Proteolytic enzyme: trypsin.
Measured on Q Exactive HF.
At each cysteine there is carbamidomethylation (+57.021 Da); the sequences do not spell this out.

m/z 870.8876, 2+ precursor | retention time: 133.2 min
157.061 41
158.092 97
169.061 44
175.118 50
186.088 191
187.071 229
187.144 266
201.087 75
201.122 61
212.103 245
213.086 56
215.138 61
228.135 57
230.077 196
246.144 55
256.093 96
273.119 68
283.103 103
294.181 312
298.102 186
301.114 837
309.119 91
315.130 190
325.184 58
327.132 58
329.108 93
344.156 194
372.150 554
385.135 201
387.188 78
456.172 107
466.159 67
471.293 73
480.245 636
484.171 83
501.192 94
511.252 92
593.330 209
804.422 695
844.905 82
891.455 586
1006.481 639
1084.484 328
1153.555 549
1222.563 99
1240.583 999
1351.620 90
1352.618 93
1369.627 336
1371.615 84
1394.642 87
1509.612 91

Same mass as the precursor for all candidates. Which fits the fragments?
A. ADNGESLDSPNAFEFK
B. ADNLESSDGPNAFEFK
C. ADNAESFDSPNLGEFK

C, sequence ADNAESFDSPNLGEFK. Match counts for b and y ions: 3 for A, 3 for B and 13 for C.

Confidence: 99%
Marked peaks:
294.181 y2
480.245 y4
593.330 y5
804.422 y7
891.455 y8
1006.481 y9
1153.555 y10
1240.583 y11
1369.627 y12
187.071 b2
301.114 b3
372.150 b4
501.192 b5
1222.563 y11-18
1351.620 y12-18
169.061 b2-18
283.103 b3-18
484.171 b5-17
273.119 a3
344.156 a4
158.092 int NA-28
186.088 int NA
201.087 int AE
212.103 int PN
228.135 int NL
230.077 int DN
315.130 int NAE
325.184 int PNL
511.252 int PNLGE
1352.618 y12-18 isotope